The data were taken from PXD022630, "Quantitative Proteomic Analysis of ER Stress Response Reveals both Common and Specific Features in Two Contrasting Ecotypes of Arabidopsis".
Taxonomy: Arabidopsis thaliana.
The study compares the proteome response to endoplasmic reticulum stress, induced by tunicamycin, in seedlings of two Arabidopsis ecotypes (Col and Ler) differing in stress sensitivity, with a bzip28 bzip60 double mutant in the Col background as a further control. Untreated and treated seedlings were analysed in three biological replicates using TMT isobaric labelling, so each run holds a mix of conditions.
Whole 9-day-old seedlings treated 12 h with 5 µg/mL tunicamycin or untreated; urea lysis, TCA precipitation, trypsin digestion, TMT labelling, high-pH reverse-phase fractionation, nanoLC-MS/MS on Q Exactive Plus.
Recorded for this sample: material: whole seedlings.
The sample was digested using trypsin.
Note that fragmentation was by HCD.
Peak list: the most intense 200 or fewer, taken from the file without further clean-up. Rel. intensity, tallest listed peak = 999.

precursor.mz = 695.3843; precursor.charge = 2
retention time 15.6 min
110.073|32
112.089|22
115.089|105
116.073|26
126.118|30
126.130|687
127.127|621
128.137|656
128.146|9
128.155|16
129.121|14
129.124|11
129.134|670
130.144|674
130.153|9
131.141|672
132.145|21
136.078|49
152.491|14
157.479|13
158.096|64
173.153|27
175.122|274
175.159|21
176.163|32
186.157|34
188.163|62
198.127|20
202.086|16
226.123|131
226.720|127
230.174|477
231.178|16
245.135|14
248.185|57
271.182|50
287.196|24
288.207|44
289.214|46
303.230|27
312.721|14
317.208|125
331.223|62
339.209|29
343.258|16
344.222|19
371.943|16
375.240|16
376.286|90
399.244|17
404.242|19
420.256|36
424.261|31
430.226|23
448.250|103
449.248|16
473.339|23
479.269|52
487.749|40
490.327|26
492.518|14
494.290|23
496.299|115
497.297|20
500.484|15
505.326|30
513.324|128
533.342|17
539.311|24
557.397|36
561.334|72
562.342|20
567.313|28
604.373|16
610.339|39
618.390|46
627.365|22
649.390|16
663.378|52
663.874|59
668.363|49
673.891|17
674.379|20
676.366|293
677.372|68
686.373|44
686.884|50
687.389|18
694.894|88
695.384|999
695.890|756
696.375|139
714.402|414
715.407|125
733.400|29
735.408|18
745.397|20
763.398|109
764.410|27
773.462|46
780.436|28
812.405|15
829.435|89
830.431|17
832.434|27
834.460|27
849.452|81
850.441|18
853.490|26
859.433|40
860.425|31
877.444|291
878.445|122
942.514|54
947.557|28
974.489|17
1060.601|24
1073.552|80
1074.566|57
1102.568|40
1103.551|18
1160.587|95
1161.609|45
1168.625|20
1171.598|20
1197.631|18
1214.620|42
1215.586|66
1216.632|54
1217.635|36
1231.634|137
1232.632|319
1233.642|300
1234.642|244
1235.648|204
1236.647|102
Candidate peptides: {"[+229.1629]-SMLDSNPQLR": "99%"}
Elemental formula: C55[13C]4H101N16[15N]O19S
Calculated mass: 1388.7285 Da
Share of listed intensity explained: 72%
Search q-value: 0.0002
Annotation:
| m/z | ion |
|---|---|
| 175.122 | y1 |
| 288.207 | y2 |
| 513.324 | y4 |
| 627.365 | y5 |
| 714.402 | y6 |
| 829.435 | y7 |
| 942.514 | y8 |
| 1073.552 | y9 |
| 317.208 | b1 |
| 448.250 | b2 |
| 561.334 | b3 |
| 676.366 | b4 |
| 763.398 | b5 |
| 877.444 | b6 |
| 974.489 | b7 |
| 1102.568 | b8 |
| 158.096 | y1-NH3 |
| 271.182 | y2-NH3 |
| 399.244 | y3-NH3 |
| 496.299 | y4-NH3 |
| 610.339 | y5-NH3 |
| 812.405 | y7-NH3 |
| 745.397 | b5-H2O |
| 859.433 | b6-H2O |
| 860.425 | b6-NH3 |
| 1197.631 | b9-H2O |
| 289.214 | a1 |
| 420.256 | a2 |
| 533.342 | a3 |
| 735.408 | a5 |
| 849.452 | a6 |
| 1074.566 | a8 |
| 686.373 | precursor-H2O++ |
| 695.384 | precursor++ |
| 198.127 | PQ-CO internal |
| 202.086 | SN internal |
| 226.123 | PQ internal |
| 245.135 | ML internal |
| 339.209 | PQL internal |
| 112.089 | immonium R-NH3 |
| 230.174 | cleaved tag |
| 126.118 | reporter |
| 126.130 | reporter |
| 127.127 | reporter |
| 128.137 | reporter |
| 129.124 | reporter |
| 129.134 | reporter |
| 130.144 | reporter |
| 131.141 | reporter |
| 132.145 | reporter 13C |
| 231.178 | cleaved tag 13C |
| 449.248 | b2 13C |
| 497.297 | y4-NH3 13C |
| 562.342 | b3 13C |
| 677.372 | b4 13C |
| 686.884 | precursor-H2O++ 13C |
| 687.389 | precursor-H2O++ 13C2 |
| 695.890 | precursor++ 13C |
| 715.407 | y6 13C |
| 764.410 | b5 13C |
| 830.431 | y7 13C |
| 850.441 | a6 13C |
| 878.445 | b6 13C |